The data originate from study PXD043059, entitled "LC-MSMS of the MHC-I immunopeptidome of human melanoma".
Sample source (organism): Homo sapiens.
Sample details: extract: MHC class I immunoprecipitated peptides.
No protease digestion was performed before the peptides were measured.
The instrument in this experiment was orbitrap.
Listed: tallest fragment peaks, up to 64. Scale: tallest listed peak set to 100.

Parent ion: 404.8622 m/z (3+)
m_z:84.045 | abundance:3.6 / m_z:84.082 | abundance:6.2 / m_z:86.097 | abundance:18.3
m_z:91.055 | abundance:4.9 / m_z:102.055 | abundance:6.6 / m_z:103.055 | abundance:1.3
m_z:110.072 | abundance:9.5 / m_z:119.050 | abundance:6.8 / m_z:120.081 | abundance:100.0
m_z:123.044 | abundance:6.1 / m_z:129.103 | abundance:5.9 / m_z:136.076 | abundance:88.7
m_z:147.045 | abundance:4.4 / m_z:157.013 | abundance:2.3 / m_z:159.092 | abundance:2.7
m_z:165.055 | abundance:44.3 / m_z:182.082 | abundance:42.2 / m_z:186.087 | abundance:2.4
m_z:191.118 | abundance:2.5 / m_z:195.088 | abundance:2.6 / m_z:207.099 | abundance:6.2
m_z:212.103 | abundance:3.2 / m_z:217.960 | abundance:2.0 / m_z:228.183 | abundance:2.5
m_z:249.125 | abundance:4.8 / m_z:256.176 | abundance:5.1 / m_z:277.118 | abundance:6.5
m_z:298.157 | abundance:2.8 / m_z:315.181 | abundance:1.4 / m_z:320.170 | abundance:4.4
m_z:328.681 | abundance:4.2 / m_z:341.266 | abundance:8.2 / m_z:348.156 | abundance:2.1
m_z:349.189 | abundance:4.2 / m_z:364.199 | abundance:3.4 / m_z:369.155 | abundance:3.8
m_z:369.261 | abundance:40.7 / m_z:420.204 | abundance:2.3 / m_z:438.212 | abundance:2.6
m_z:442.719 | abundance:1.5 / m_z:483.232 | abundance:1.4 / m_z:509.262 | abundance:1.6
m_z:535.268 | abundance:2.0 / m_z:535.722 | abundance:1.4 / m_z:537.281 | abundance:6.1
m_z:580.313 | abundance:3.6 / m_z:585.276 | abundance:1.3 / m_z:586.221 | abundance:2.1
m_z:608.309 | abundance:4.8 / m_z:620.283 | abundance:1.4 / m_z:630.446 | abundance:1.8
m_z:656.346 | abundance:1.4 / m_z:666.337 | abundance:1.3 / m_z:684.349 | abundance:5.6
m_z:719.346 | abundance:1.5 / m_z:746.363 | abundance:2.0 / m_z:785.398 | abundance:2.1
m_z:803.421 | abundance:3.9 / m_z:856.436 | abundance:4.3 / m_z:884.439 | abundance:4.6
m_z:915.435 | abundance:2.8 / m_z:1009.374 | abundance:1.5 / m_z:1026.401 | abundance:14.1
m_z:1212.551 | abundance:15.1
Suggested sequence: HGKDVFEAFY (prob. 0.99)
Modified residues: none
Theoretical neutral mass: 1211.5611 Da
Precursor error: +3.0 ppm
Intensity explained: 54%
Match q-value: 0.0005
Precursor neutral mass: 1211.565 Da
Peak annotations: 182.082 is y1 | 195.088 is b2 | 438.212 is b4 | 537.281 is b5 | 684.349 is b6 | 884.439 is b8 | 442.719 is b8^2 | 420.204 is b4-H2O | 666.337 is b6-H2O | 856.436 is a8 | 249.125 is int. FE-CO | 277.118 is int. FE | 348.156 is int. FEA | 84.045 is imm E-H2O | 84.082 is imm K-NH3 | 102.055 is imm E | 110.072 is imm H | 120.081 is imm F | 136.076 is imm Y